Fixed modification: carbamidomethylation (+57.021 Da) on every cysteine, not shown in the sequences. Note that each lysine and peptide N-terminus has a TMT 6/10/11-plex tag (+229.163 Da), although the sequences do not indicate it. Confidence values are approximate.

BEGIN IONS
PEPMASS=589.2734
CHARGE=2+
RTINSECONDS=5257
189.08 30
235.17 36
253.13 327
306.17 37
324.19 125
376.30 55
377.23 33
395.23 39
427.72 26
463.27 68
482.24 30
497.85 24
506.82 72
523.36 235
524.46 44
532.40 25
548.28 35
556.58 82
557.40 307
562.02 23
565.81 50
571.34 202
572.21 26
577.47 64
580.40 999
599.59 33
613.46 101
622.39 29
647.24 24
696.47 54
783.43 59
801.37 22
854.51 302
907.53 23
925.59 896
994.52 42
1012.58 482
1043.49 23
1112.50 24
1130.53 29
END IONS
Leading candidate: FFGDSAASM[+15.9949] (confidence 99%)
Formula: C49[13C]4H77N10[15N]O17S
Monoisotopic mass: 1176.5324 Da
Precursor mass error: -0.1 ppm
Share of listed intensity explained: 66%
Cleavages seen: 6 of 8
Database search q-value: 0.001
Source protein: Hypoxia up-regulated protein 1 (HYOU1, Q9Y4L1)
Residues: 80-88
Organism: Homo sapiens
Specificity: one end was not made by the enzyme
Order not shown by the fragments: F2-D4
Peak labels: y2+ at 253.13, y3+ at 324.19, y4+ at 395.23, y5+ at 482.24, y8+ at 801.37, b4+ at 696.47, b6+ at 854.51, b7+ at 925.59, b8+ at 1012.58, y2-H2O+ at 235.17, y3-H2O+ at 306.17, b7-H2O+ at 907.53, b8-H2O+ at 994.52, parent-H2O++ at 580.40

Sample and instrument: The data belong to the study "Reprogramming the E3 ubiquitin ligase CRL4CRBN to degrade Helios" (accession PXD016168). The biological source of the sample is Homo sapiens. The sample: run type: fraction series; strain: Jurkat; material: cells; health: T-cell acute lymphoblastic leukemia cell line; time: 4 hours; tmt channels: vehicle (DMSO) x3, ALV1 1 µM, ALV2 1 µM; fraction: 22. For digestion, trypsin was used. Instrument = Orbitrap Fusion Lumos; fragmentation = CID. Fragment masses are of low resolution, good to about 0.5 m/z.